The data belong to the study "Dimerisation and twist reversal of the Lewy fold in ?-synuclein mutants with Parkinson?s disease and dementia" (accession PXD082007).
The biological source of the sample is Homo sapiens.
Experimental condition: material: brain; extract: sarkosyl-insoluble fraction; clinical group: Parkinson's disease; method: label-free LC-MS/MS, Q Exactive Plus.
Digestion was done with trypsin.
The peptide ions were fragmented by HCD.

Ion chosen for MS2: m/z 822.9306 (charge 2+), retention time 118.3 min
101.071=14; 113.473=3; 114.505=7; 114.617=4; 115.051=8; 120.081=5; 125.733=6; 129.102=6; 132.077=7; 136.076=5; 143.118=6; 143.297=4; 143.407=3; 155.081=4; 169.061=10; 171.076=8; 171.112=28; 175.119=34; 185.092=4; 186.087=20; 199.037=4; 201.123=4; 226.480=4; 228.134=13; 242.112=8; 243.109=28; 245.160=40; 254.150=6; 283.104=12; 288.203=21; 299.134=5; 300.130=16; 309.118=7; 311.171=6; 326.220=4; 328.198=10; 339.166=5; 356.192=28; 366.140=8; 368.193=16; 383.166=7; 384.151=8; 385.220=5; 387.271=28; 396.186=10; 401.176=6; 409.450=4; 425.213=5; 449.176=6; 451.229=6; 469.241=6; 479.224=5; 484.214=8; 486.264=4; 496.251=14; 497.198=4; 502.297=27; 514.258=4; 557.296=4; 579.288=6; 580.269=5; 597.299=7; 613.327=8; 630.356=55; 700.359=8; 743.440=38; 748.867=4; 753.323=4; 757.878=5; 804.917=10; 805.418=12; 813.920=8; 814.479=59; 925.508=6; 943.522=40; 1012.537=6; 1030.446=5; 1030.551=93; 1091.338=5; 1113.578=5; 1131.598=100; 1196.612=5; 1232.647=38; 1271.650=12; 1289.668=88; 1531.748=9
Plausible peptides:
1. IGGQGTTSEAIQDVIR | secure
Formula: C68H117N21O26; Calculated mass: 1643.8479 Da; Precursor error: -0.7 ppm; Intensity explained: 73%; Protein's organism: Homo sapiens
Peak labels: 101.071 = immonium Q; 115.051 = internal GG; 143.118 = a2; 171.112 = b2; 175.119 = y1; 186.087 = internal GQ; 228.134 = b3; 243.109 = internal GGQ; 288.203 = y2; 300.130 = internal GGQG; 328.198 = a4; 339.166 = b4-NH3; 356.192 = b4; 387.271 = y3; 396.186 = b5-NH3; 486.264 = a6; 496.251 = b6-H2O; 502.297 = y4; 514.258 = b6; 557.296 = y10-H2O++; 597.299 = b7-H2O; 613.327 = y5-NH3; 630.356 = y5; 700.359 = y13-H2O++; 743.440 = y6; 757.878 = y15-NH3++; 813.920 = prec-H2O++; 814.479 = y7; 925.508 = y8-H2O; 943.522 = y8; 1012.537 = y9-H2O; 1030.551 = y9; 1113.578 = y10-H2O; 1131.598 = y10; 1232.647 = y11; 1271.650 = y12-H2O; 1289.668 = y12